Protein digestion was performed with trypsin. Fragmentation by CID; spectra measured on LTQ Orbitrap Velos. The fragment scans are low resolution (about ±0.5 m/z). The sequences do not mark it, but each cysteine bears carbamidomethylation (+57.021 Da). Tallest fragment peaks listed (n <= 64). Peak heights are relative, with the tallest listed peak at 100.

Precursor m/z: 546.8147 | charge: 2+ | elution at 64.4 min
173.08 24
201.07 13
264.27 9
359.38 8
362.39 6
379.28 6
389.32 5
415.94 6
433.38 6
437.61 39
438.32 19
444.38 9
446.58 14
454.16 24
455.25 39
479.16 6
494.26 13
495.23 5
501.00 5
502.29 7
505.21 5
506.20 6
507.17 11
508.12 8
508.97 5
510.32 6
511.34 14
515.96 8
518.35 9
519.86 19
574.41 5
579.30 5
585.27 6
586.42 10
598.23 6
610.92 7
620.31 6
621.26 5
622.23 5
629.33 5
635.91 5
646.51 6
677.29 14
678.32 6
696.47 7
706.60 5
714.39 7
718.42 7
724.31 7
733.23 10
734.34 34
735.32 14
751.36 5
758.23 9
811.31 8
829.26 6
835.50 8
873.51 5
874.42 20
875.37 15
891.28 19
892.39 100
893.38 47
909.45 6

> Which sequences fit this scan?
SIGTGGIQDLK[Label:2H(4)], secure

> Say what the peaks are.
  892.39 y9
  893.38 y9 isotope
  734.34 y7
  173.08 a2
  874.42 y9-H2O
  446.58 y9²⁺
  735.32 y7 isotope
  677.29 y6
  494.26 y10-H2O²⁺
  201.07 b2
  507.17 y4
  264.27 y2
  835.50 y8
  811.31 b9-H2O
  714.39 b8
  379.28 y3
  620.31 y5
  829.26 b9
  678.32 y6 isotope

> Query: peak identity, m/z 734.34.
m/z 734.34, ion y7, the last 7 residues (GGIQDLK), charge 1+.

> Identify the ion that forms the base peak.
What appears at m/z 892.39 is y9, namely the last 9 residues (GTGGIQDLK), charge 1+.

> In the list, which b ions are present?
b2, b8 and b9.